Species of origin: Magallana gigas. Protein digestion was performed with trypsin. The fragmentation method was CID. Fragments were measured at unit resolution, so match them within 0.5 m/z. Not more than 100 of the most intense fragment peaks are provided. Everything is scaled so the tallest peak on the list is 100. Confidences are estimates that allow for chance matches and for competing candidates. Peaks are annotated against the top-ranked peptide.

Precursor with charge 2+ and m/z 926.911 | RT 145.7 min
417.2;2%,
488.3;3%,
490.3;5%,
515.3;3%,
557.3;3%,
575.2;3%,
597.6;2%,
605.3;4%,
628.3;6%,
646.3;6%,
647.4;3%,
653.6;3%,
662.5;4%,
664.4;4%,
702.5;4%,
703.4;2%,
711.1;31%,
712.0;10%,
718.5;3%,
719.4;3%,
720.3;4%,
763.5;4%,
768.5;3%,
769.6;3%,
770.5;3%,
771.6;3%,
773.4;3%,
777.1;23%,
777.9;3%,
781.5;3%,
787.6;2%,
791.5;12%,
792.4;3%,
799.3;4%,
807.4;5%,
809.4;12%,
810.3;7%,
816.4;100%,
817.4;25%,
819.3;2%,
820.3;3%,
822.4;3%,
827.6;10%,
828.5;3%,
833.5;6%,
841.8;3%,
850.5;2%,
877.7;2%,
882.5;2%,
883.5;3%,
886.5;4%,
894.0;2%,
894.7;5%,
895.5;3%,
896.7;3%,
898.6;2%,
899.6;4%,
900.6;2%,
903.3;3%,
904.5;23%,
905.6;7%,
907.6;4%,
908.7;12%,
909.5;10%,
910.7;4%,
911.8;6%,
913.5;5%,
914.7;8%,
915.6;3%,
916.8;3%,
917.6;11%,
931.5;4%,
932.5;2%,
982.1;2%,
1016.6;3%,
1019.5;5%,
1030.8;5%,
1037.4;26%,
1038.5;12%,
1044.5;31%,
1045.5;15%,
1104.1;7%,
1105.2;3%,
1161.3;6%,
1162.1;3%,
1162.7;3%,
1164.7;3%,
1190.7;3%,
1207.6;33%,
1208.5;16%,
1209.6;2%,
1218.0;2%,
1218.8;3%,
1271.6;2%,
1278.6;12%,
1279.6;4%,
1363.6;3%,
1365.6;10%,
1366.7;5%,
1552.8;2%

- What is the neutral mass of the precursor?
  1851.807 Da, i.e. (m/z − 1.00728) × 2.

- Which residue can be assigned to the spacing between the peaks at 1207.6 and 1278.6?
  Gap of 71.0 observed, consistent with residue mass 71.0 for alanine (A).

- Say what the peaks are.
  816.4 y6
1207.6 y9
1044.5 y8
1037.4 b10
817.4 y6 M+1
904.5 b9-H2O
1208.5 y9 M+1
1045.5 y8 M+1
1278.6 y10
791.5 b8-H2O
1038.5 b10 M+1
809.4 b8
917.6 precursor-H2O 2+
1365.6 y11
905.6 b9-H2O M+1
810.3 b8 M+1
628.3 b7-H2O
646.3 b7
1019.5 b10-H2O
490.3 y3
1366.7 y11 M+1
1279.6 y10 M+1
605.3 y4
799.3 y6-NH3
931.5 y7
792.4 b8-H2O M+1
488.3 b5
557.3 b6-H2O
575.2 b6
647.4 b7 M+1
1363.6 b13
932.5 y7 M+1
417.2 b4

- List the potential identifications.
  GLMDASAYLDPNDWER
Probability: 0.99
Next best: none

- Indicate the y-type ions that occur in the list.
  y3, y4, y6, y7, y8, y9, y10 and y11.

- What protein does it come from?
  NadR/Ttd14 AAA domain-containing protein (CGI_10010175, K1QHJ3), residues 62 to 77 (shared; other genes: 1).